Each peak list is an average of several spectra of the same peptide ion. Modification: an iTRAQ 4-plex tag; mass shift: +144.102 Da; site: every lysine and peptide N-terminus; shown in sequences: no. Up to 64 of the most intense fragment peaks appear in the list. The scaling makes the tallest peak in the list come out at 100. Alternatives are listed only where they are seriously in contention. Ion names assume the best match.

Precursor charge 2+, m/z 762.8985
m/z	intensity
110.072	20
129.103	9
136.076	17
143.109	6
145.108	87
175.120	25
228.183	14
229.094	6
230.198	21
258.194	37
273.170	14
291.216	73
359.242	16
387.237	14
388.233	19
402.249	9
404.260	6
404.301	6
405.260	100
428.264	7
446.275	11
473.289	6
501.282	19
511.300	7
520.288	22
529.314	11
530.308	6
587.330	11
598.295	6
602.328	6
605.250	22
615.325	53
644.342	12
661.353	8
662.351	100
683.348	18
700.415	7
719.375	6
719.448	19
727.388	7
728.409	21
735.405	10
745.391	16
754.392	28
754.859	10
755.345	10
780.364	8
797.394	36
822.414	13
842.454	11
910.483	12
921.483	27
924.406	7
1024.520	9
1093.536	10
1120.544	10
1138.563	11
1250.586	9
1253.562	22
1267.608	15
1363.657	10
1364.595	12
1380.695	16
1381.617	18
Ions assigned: 405.260 = y2, 145.108 = intact tag, 291.216 = y1, 615.325 = b4, 258.194 = b1, 797.394 = y5, 754.392 = p-NH3^2, 520.288 = y3, 230.198 = a1, 728.409 = b5, 501.282 = b3, 388.233 = y2-NH3, 683.348 = y4, 136.076 = imm(Y), 359.242 = a2, 1267.608 = y9, 387.237 = b2, 910.483 = y6, 587.330 = a4, 842.454 = b6, 1138.563 = y8, 1120.544 = b8, 1250.586 = y9-NH3, 1024.520 = y7, 780.364 = y5-NH3, 700.415 = a5, 473.289 = a3, 229.094 = NN internal, 598.295 = b4-NH3
Call: IENNINYDNK
Probability: 0.99
Mods: only the fixed ones
Molecular formula: C60[13C]6H105N17[15N]2O22
Calculated mass: 1523.7824 Da
Bond coverage: 9 of 9

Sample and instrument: Source organism: Plasmodium falciparum. Fragmentation used: HCD.